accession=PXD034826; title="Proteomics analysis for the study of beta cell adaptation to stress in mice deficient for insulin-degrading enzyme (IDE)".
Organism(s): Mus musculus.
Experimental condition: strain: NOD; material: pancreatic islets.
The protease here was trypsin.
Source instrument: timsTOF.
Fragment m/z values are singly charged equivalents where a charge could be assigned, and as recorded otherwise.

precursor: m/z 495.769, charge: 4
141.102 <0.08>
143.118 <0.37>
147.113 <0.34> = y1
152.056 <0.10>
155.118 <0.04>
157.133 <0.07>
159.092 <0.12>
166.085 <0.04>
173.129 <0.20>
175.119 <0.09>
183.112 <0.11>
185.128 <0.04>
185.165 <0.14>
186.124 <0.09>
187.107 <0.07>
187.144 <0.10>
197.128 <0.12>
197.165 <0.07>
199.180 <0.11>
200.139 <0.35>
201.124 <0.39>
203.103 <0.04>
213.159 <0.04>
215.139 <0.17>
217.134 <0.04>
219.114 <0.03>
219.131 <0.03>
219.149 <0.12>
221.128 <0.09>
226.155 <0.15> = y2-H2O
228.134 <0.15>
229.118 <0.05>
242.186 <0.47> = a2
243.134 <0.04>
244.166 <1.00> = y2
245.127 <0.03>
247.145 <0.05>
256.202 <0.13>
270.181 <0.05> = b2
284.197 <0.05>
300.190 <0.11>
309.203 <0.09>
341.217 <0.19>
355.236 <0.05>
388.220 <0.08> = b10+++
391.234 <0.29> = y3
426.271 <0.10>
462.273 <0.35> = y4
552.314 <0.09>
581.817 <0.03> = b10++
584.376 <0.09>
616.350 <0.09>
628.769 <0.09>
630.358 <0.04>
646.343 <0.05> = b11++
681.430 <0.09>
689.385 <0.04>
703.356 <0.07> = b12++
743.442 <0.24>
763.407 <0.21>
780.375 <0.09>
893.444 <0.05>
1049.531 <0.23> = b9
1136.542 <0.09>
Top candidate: [Carbamidomethyl]-VIDKDGIHNLENIAFPK (55%); alternatively VIDKDGIH[Carbamidomethyl]NLENIAFPK (5%)
The site of the modification is ambiguous.